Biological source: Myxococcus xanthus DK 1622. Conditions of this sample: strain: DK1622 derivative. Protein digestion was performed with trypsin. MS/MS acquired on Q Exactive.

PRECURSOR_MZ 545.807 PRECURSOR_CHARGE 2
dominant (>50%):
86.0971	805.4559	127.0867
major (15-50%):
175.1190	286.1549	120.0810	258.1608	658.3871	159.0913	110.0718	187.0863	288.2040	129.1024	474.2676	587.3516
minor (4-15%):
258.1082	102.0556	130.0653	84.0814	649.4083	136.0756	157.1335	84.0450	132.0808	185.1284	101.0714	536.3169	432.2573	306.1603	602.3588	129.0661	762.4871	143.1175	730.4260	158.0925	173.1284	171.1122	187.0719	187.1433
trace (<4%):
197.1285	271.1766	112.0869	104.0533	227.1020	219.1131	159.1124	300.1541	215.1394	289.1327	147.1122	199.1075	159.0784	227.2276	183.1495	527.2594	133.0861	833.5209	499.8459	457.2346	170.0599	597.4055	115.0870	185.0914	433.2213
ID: VWFALGELR
Match probability: 99%
PTMs: none
Formula: C53H79N13O12
Matched intensity: 61%
Backbone bonds with an ion: 6 of 8
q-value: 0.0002
Taxon: Myxococcus xanthus
What each peak is:
175.1190 y1+
288.2040 y2+
474.2676 y4+
587.3516 y5+
658.3871 y6+
805.4559 y7+
286.1549 b2+
433.2213 b3+
158.0925 y1-NH3+
271.1766 y2-NH3+
258.1608 a2+
143.1175 LG-CO internal
157.1335 AL-CO internal
171.1122 LG internal
185.1284 AL internal
187.0719 GE internal
219.1131 FA internal
300.1541 LGE internal
84.0450 immonium E-H2O
86.0971 immonium L/I
102.0556 immonium E
112.0869 immonium R-NH3
120.0810 immonium F
159.0913 immonium W